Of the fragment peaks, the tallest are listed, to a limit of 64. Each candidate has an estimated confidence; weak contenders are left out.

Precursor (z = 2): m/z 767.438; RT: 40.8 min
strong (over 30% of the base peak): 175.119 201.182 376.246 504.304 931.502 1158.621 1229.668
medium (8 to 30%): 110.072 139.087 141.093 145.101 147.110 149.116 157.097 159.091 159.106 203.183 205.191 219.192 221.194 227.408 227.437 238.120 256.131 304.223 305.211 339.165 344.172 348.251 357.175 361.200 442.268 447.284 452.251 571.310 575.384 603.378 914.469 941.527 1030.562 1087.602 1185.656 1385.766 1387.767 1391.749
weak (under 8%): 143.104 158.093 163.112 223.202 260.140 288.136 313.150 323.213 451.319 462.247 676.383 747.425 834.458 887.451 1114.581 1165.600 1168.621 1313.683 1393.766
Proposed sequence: (itraq8)-AAGVPSATITWR
Certainty: confident, 99%
Could also be: -
Chemical formula: C62[13C]7H112N19[15N]O19
Explained intensity: 54%
Cleavages seen: 10 of 11
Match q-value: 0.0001
Stretches of unproven order: T8-I9
Fragment annotation:
157.097 → int(GV)
158.093 → y1-NH3
159.091 → W immonium
175.119 → y1
238.120 → int(PSA-H2O)
256.131 → int(PSA)
260.140 → int(TW-CO)
288.136 → int(TW)
305.211 → whole tag
344.172 → y2-NH3
348.251 → a1
357.175 → int(PSAT)
361.200 → y2
376.246 → b1
447.284 → b2
462.247 → y3
504.304 → b3
571.310 → y11-NH3^2+
575.384 → a4
603.378 → b4
676.383 → y5
747.425 → y6
834.458 → y7
914.469 → y8-NH3
931.502 → y8
941.527 → b8-H2O
1030.562 → y9
1087.602 → y10
1158.621 → y11

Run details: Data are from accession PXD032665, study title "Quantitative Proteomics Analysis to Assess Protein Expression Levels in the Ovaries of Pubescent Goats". The sample under study is from Capra hircus. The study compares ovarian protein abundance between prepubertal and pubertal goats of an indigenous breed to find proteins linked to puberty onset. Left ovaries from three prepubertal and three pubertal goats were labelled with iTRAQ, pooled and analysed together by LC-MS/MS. Ovarian proteins extracted, trypsin digested, iTRAQ labelled and pooled; Easy-nLC 1200 C18 nano-LC (60 min gradient) coupled to Orbitrap Exploris 480, nano-ESI positive, data-dependent acquisition with HCD. Peptides were produced with trypsin as the protease.